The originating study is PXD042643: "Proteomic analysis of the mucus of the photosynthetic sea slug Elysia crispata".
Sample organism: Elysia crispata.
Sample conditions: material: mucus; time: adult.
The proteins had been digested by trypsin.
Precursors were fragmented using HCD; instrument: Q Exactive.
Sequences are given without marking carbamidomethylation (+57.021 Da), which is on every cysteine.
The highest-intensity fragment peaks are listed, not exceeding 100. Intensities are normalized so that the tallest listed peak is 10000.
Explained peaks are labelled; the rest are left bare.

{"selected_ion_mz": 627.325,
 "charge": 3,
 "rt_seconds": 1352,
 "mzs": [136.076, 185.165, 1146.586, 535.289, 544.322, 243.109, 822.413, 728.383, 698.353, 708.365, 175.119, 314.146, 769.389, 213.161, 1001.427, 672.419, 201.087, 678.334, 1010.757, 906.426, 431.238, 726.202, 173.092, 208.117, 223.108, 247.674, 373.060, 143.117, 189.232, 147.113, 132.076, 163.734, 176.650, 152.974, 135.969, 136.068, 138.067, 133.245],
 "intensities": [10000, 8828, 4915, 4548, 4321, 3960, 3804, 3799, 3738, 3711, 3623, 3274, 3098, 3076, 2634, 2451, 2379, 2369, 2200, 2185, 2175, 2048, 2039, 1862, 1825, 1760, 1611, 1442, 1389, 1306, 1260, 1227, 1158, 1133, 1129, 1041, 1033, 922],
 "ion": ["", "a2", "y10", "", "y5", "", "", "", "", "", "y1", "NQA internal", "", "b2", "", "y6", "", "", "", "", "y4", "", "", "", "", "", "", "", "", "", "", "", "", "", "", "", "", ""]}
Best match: LVNQAAHSEEEKLANAR (confidence 90%)
Modifications: none
Formula: C78H130N26O28
Monoisotopic mass: 1878.9548 Da
Explained intensity: 31%
Backbone bonds with an ion: 6 of 16
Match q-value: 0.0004
Source protein: Fimbrin (RRG08_033962, A0AAE0YRL4)
Residues: 555-571
Neutral mass: 1878.953 Da